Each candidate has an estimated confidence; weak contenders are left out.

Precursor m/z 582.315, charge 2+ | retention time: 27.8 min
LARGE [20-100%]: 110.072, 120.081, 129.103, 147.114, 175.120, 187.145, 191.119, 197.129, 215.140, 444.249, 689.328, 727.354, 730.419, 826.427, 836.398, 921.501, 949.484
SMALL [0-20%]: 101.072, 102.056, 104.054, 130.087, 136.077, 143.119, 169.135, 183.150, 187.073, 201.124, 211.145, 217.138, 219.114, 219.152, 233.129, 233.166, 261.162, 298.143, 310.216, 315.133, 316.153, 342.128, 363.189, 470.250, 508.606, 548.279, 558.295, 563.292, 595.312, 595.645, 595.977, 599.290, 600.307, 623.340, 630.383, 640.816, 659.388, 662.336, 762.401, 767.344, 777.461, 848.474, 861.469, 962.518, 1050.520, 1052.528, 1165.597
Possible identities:
  LTLFMNPAEK (almost certain)
Mods: none | Elemental formula: C53H86N12O15S | Calculated monoisotopic mass: 1162.6056 Da | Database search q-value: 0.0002 | Measured neutral mass: 1162.615 Da | Order not fixed by the main ion series: P7-E9
Matched peaks: 147.114: y1, 444.249: y4, 558.295: y5, 689.328: y6, 836.398: y7, 949.484: y8, 1050.520: y9, 215.140: b2, 129.103: y1-H2O, 130.087: y1-NH3, 197.129: b2-H2O, 310.216: b3-H2O, 187.145: a2, 233.166: int LF-CO, 261.162: int LF, 298.143: int PAE, 102.056: imm(E), 104.054: imm(M), 120.081: imm(F)

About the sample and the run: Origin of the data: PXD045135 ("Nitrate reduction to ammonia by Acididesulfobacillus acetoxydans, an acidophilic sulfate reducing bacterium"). The material is from Acididesulfobacillus acetoxydans. Sample conditions: strain: DSM 29876; material: cells; medium: anoxic basal medium with glycerol and yeast extract; time: mid-exponential phase; treatment: nitrate as electron acceptor (20 mM nitrate). Protein cleavage by trypsin. Acquisition details: instrument Orbitrap Exploris 480, fragmentation HCD.